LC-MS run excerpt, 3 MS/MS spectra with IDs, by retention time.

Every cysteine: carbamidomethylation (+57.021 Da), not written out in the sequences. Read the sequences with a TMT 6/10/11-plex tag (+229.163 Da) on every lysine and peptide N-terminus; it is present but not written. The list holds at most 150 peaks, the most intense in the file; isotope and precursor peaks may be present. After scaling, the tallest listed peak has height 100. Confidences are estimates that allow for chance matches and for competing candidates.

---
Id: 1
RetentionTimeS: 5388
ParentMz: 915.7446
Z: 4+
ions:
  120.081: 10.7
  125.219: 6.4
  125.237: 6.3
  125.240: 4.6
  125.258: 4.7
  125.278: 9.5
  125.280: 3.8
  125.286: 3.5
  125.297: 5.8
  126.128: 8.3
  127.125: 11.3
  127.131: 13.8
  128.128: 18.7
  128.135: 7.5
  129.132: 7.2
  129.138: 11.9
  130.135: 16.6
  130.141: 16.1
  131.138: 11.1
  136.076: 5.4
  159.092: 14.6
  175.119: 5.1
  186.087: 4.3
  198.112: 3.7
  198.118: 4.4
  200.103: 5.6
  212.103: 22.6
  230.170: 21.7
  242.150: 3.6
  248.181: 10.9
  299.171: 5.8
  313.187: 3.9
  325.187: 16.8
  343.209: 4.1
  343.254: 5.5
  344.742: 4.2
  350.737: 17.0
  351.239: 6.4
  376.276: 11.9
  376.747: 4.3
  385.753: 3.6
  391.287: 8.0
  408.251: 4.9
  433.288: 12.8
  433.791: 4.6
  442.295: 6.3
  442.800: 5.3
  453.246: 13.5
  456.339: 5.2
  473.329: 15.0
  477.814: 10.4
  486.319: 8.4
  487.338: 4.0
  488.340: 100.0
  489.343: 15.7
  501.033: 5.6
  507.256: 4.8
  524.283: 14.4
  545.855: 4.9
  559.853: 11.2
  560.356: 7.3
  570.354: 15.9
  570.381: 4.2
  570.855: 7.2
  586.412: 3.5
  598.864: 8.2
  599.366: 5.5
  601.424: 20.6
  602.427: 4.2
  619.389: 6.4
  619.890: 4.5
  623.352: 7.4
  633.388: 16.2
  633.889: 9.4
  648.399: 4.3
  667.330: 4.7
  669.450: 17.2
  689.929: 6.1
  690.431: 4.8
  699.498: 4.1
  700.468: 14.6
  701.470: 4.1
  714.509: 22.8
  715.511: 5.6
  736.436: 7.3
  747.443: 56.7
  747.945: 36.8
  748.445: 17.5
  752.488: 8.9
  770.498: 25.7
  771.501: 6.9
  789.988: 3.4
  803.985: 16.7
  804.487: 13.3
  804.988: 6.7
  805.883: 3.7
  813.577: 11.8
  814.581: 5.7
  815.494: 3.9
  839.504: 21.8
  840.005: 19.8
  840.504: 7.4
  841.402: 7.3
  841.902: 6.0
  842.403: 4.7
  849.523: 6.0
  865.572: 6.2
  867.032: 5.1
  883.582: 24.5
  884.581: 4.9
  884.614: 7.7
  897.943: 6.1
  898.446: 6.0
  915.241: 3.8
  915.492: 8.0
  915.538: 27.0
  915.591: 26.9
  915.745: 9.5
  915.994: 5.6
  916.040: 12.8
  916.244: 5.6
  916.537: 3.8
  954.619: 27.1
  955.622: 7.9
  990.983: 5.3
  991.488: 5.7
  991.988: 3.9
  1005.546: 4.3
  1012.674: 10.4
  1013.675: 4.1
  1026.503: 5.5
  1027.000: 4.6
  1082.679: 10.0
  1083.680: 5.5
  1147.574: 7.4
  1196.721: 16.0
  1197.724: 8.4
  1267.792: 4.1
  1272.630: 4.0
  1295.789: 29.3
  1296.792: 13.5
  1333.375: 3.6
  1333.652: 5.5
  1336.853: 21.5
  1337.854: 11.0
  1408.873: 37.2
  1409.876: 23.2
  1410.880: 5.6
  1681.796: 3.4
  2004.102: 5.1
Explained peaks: 120.08 = Imm-F; 126.13 = reporter; 127.13 = reporter; 127.13 = reporter; 128.13 = reporter; 128.14 = reporter; 129.13 = reporter; 129.14 = reporter; 130.14 = reporter; 130.14 = reporter; 131.14 = reporter; 136.08 = Imm-Y; 159.09 = Imm-W; 175.12 = y1; 230.17 = cleaved tag; 299.17 = int(LAN); 343.21 = y3; 344.74 = b2(2+); 350.74 = y4(2+); 351.24 = y4(2+)+i; 408.25 = y5(2+); 486.32 = b5(2+); 559.85 = b6(2+); 560.36 = b6(2+)+i; 633.39 = b7(2+); 633.89 = b7(2+)+i; 667.33 = y9(2+); 689.93 = b8(2+); 690.43 = b8(2+)+i; 700.47 = y4; 701.47 = y4+i; 747.44 = b9(2+); 747.95 = b9(2+)+i; 748.45 = b9(2+)+2i; 803.99 = b10(2+); 804.49 = b10(2+)+i; 804.99 = b10(2+)+2i; 805.88 = y11(2+); 815.49 = y5; 839.50 = b11(2+); 840.01 = b11(2+)+i; 840.50 = b11(2+)+2i; 841.40 = y12(2+); 841.90 = y12(2+)+i; 842.40 = y12(2+)+2i; 897.94 = y13(2+); 898.45 = y13(2+)+i; 915.24 = precursor(4+); 915.49 = precursor(4+)+i; 915.75 = precursor(4+)+2i; 915.99 = precursor(4+)+3i; 990.98 = y14(2+); 991.49 = y14(2+)+i; 991.99 = y14(2+)+2i; 1026.50 = y15(2+); 1027.00 = y15(2+)+i; 1147.57 = y8; 1333.65 = y9; 1681.80 = y12
Suggested sequence: TKPVSFFLDLAWLANYWGCDDKPAR isolated at M+2 (confident, 99%)

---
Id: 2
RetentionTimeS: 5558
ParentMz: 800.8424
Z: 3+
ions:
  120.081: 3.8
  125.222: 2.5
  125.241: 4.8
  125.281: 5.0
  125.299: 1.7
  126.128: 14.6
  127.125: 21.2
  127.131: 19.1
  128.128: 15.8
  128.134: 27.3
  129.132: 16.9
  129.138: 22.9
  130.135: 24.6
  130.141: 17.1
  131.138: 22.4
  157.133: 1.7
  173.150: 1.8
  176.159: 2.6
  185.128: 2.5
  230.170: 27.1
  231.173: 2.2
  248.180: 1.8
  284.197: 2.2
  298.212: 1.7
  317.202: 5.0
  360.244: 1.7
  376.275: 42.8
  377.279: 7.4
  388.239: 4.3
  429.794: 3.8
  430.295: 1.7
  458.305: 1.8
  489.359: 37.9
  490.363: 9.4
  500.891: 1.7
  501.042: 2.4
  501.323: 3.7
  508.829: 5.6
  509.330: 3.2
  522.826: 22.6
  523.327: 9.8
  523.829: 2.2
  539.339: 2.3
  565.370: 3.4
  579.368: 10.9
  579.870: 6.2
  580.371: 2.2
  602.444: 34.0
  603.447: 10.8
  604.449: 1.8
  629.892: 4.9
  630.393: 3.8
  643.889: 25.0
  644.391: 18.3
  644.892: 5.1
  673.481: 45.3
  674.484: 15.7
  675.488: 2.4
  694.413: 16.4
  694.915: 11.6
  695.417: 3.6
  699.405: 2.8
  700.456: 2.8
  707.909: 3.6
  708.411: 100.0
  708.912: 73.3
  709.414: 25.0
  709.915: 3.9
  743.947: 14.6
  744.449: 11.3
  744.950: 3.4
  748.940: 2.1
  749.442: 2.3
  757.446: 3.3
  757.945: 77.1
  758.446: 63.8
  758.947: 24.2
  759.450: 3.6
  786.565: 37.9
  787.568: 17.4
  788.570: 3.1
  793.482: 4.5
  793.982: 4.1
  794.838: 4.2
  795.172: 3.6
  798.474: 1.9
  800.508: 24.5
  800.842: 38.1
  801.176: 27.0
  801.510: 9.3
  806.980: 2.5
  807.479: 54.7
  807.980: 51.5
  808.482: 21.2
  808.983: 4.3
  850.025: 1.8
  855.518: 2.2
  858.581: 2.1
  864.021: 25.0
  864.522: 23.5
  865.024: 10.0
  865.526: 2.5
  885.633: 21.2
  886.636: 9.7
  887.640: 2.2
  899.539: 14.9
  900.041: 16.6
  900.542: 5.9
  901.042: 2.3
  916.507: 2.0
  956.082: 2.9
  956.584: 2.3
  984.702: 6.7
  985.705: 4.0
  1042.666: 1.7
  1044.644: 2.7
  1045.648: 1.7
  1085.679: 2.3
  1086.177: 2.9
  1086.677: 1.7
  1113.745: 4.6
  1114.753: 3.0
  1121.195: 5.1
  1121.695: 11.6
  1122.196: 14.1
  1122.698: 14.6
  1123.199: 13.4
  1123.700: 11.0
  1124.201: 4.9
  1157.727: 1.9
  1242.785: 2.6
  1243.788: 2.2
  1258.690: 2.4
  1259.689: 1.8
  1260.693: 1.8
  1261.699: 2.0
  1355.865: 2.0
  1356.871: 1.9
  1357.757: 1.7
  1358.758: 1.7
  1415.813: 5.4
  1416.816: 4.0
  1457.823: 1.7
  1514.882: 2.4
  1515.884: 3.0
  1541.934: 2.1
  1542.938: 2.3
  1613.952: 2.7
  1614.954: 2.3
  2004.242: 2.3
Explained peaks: 126.13 = reporter; 127.13 = reporter; 127.13 = reporter; 128.13 = reporter; 128.13 = reporter; 129.13 = reporter; 129.14 = reporter; 130.14 = reporter; 130.14 = reporter; 131.14 = reporter; 157.13 = int(AL-28); 185.13 = int(AL); 230.17 = cleaved tag; 231.17 = cleaved tag+i; 284.20 = int(VLA); 298.21 = int(LAL); 317.20 = b1; 360.24 = a2; 376.28 = y1; 377.28 = y1+i; 388.24 = b2; 429.79 = b4(2+); 430.30 = b4(2+)+i; 458.31 = b5(2+); 489.36 = y2; 490.36 = y2+i; 501.32 = b3; 522.83 = b6(2+); 523.33 = b6(2+)+i; 523.83 = b6(2+)+2i; 579.37 = b7(2+); 579.87 = b7(2+)+i; 580.37 = b7(2+)+2i; 602.44 = y3; 603.45 = y3+i; 604.45 = y3+2i; 643.89 = b8(2+); 644.39 = b8(2+)+i; 644.89 = b8(2+)+2i; 673.48 = y4; 674.48 = y4+i; 675.49 = y4+2i; 699.41 = b9-18(2+); 708.41 = b9(2+); 708.91 = b9(2+)+i; 709.41 = b9(2+)+2i; 709.92 = b9(2+)+3i; 748.94 = b10-18(2+); 749.44 = b10-18(2+)+i; 757.95 = b10(2+); 758.45 = b10(2+)+i; 758.95 = b10(2+)+2i; 759.45 = b10(2+)+3i; 786.57 = y5; 787.57 = y5+i; 788.57 = y5+2i; 794.84 = precursor-17(3+); 795.17 = precursor-17(3+)+i; 798.47 = b11-18(2+); 800.51 = precursor(3+); 800.84 = precursor(3+)+i; 801.18 = precursor(3+)+2i; 801.51 = precursor(3+)+3i; 807.48 = b11(2+); 807.98 = b11(2+)+i; 808.48 = b11(2+)+2i; 808.98 = b11(2+)+3i; 858.58 = b4; 864.02 = b12(2+); 864.52 = b12(2+)+i; 865.02 = b12(2+)+2i; 865.53 = b12(2+)+3i; 885.63 = y6; 886.64 = y6+i; 887.64 = y6+2i; 899.54 = b13(2+); 900.04 = b13(2+)+i; 900.54 = b13(2+)+2i; 901.04 = b13(2+)+3i; 956.08 = b14(2+); 956.58 = b14(2+)+i; 984.70 = y7; 985.71 = y7+i; 1044.64 = b6; 1045.65 = b6+i; 1113.75 = y8; 1114.75 = y8+i; 1157.73 = b7; 1242.79 = y9; 1243.79 = y9+i; 1355.87 = y10; 1356.87 = y10+i; 1415.81 = b9; 1416.82 = b9+i; 1514.88 = b10; 1515.88 = b10+i; 1541.93 = y12; 1542.94 = y12+i; 1613.95 = b11; 1614.95 = b11+i
Suggested sequence: SALKGELEEVVLALLK isolated at M+1 (confident, 99%)

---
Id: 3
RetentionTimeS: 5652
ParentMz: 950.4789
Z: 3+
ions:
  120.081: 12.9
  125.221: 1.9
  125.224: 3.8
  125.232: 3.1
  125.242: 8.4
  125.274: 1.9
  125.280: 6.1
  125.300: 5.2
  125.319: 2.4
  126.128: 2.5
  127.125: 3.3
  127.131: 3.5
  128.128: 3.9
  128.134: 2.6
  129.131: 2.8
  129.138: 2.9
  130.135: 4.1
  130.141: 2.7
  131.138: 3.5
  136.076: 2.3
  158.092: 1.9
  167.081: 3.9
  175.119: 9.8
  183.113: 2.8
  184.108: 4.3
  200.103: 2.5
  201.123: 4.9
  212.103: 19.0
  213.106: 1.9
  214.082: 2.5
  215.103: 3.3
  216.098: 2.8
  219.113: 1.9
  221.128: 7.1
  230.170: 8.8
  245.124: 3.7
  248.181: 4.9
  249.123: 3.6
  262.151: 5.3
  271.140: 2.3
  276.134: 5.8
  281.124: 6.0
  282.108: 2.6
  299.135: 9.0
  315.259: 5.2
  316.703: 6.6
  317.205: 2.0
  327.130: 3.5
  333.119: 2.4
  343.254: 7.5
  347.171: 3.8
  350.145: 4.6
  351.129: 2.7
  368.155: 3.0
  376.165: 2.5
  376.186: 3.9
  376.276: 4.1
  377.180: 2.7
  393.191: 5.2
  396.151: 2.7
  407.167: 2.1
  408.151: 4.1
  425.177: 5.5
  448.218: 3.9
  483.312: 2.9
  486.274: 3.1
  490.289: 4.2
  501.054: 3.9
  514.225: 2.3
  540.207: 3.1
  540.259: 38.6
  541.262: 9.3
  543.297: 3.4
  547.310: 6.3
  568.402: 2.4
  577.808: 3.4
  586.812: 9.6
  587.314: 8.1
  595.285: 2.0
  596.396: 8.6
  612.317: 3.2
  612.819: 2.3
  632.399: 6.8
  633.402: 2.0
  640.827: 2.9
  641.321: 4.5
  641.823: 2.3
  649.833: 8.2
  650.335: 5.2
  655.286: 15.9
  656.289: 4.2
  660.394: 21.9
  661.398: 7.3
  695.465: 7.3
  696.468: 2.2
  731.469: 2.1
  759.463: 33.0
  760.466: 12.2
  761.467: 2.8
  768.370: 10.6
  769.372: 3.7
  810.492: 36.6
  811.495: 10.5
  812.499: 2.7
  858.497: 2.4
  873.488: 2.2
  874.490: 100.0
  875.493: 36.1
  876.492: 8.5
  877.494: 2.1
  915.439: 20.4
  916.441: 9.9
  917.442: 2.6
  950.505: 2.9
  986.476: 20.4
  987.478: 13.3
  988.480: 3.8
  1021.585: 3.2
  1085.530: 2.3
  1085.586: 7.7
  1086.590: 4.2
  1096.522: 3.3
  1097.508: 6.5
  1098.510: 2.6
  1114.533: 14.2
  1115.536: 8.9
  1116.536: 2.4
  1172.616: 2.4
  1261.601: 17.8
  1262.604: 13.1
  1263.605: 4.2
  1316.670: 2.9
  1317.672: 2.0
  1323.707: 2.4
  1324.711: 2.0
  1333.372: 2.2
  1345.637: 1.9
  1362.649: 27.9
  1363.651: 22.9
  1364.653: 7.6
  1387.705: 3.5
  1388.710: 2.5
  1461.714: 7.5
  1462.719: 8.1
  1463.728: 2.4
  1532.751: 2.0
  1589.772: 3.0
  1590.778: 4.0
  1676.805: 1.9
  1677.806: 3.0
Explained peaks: 120.08 = Imm-F; 126.13 = reporter; 127.13 = reporter; 127.13 = reporter; 128.13 = reporter; 128.13 = reporter; 129.13 = reporter; 129.14 = reporter; 130.14 = reporter; 130.14 = reporter; 131.14 = reporter; 158.09 = y1-17; 175.12 = y1; 183.11 = int(VT-18); 184.11 = int(PN-28); 200.10 = int(QA); 201.12 = int(VT); 212.10 = int(PN); 213.11 = int(PN)+i; 215.10 = int(VD); 216.10 = int(SGA); 219.11 = int(AF); 221.13 = int(TF-28); 230.17 = cleaved tag; 245.12 = y2-17; 249.12 = int(TF); 262.15 = y2; 276.13 = int(FQ); 281.12 = int(PNS-18); 299.14 = int(PNS); 315.26 = a1; 327.13 = int(DPN); 343.25 = b1; 347.17 = int(FQA); 376.17 = y3-17; 376.19 = int(FID); 377.18 = int(TFQ); 393.19 = y3; 448.22 = int(TFQA); 483.31 = b3-64; 490.29 = b2; 514.23 = int(PNSSGA); 540.26 = y4; 541.26 = y4+i; 547.31 = b3; 596.40 = b4-64; 632.40 = a4; 633.40 = a4+i; 655.29 = y5; 656.29 = y5+i; 660.39 = b4; 661.40 = b4+i; 695.47 = b5-64; 696.47 = b5-64+i; 731.47 = a5; 759.46 = b5; 760.47 = b5+i; 761.47 = b5+2i; 768.37 = y6; 769.37 = y6+i; 810.49 = b6-64; 811.50 = b6-64+i; 812.50 = b6-64+2i; 874.49 = b6; 875.49 = b6+i; 876.49 = b6+2i; 877.49 = b6+3i; 915.44 = y7; 916.44 = y7+i; 917.44 = y7+2i; 986.48 = y8; 987.48 = y8+i; 988.48 = y8+2i; 1021.59 = b8-64; 1085.59 = b8; 1086.59 = b8+i; 1096.52 = y9-18; 1097.51 = y9-17; 1098.51 = y9-17+i; 1114.53 = y9; 1115.54 = y9+i; 1116.54 = y9+2i; 1172.62 = b9; 1261.60 = y10; 1262.60 = y10+i; 1263.61 = y10+2i; 1316.67 = b11; 1317.67 = b11+i; 1323.71 = b12-64; 1324.71 = b12-64+i; 1362.65 = y11; 1363.65 = y11+i; 1364.65 = y11+2i; 1387.71 = b12; 1388.71 = b12+i; 1461.71 = y12; 1462.72 = y12+i; 1463.73 = y12+2i; 1532.75 = y13; 1589.77 = y14; 1590.78 = y14+i; 1676.81 = y15; 1677.81 = y15+i
Suggested sequence: IM[+15.9949]GIVDPNSSGAVTFQAFIDFMSR isolated at M+1 (confident, 99%)

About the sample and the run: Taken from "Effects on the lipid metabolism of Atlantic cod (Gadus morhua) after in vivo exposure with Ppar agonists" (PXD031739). Taxon: Gadus morhua. Juvenile male Atlantic cod were injected with the Ppar agonists WY-14,643 or GW501516 at low and high dose, or with solvent control. Liver proteomics with TMT 10-plex labelling was used to study effects on lipid metabolism. Recorded for this sample: material: liver. Proteolytic enzyme: trypsin. How were the spectra acquired? On Q Exactive, using HCD.